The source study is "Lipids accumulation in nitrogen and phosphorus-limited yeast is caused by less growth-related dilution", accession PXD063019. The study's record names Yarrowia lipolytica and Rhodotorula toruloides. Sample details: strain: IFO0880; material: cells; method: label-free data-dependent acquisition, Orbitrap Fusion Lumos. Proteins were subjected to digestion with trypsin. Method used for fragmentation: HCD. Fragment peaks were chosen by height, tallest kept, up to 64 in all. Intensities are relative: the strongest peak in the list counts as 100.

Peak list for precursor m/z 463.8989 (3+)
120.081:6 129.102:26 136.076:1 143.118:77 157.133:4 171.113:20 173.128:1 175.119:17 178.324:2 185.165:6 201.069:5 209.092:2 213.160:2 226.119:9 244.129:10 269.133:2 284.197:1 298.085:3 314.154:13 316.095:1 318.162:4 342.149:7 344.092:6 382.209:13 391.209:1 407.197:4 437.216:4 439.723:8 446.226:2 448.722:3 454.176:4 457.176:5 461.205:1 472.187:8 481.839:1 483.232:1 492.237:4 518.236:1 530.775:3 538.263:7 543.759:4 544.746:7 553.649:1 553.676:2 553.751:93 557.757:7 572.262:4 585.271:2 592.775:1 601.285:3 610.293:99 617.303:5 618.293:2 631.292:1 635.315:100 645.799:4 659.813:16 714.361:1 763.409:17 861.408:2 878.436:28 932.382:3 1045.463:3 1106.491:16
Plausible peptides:
1. AVIC[Nethylmaleimide]DKPTFDR (prob. 99%)
Modified residues: N-ethylmaleimide on C4; Elemental formula: C61H96N16O19S; Explained intensity: 83%; Bond coverage: 8 of 10; Cleavage: one end was not made by the enzyme; Residues the ladder does not order: A1-V2, F9-D10
What each peak is:
120.08,imm F
143.12,a2
171.11,b2
175.12,y1
185.17,internal VI-28
213.16,internal VI
244.13,internal DK
284.20,b3
314.15,internal IC[Nethylmaleimide]-28
316.10,internal C[Nethylmaleimide]D-28
318.16,y5^2
342.15,internal IC[Nethylmaleimide]
344.09,internal C[Nethylmaleimide]D
382.21,y6^2
407.20,y9^3
437.22,y3
439.72,y7^2
457.18,internal IC[Nethylmaleimide]D
461.21,internal PTFD
472.19,internal C[Nethylmaleimide]DK
538.26,y4
544.75,y8-18^2
553.75,y8^2
585.27,internal IC[Nethylmaleimide]DK
601.29,y9-18^2
610.29,y9^2
617.30,y5-18
618.29,y5-17
635.32,y5
763.41,y6
861.41,y7-17
878.44,y7
1106.49,y8